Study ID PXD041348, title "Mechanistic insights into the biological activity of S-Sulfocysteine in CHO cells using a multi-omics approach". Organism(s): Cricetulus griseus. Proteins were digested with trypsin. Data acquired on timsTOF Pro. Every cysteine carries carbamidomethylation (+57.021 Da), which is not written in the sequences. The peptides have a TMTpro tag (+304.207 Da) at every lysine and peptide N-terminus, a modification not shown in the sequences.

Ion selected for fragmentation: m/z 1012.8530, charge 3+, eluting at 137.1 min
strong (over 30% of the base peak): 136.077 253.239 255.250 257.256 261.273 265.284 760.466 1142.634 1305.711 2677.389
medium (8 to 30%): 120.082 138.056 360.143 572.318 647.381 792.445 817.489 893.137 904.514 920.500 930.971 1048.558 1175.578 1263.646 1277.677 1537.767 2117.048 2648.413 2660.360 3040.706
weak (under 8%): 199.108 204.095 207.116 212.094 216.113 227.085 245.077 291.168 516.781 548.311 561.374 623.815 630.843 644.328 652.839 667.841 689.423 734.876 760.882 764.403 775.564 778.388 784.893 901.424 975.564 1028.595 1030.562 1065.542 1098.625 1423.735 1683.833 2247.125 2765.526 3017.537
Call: GWVLGPNNYYSFASQQQKPED, 99%
PTMs: only the fixed ones
Molecular formula: C126[13C]14H204N30[15N]4O41
Monoisotopic mass: 3035.5274 Da
Mass error: +3.2 ppm
Matched intensity: 49%
Bond coverage: 14 of 20
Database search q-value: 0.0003
Identified fragments: 1305.711 (b9), 2677.389 (b18), 760.466 (b4), 136.077 (imm. Y), 1142.634 (b8), 647.381 (b3), 792.445 (y4), 1537.767 (b11-18), 817.489 (b5), 120.082 (imm. F), 360.143 (y3), 2660.360 (b18-17), 920.500 (y5), 1263.646 (y8), 1048.558 (y6), 2117.048 (b16), 548.311 (b2), 689.423 (int QQK), 1030.562 (y6-18), 667.841 (y9(2+)), 245.077 (y2-18), 1028.595 (b7), 623.815 (y8-17(2+)), 784.893 (y11(2+))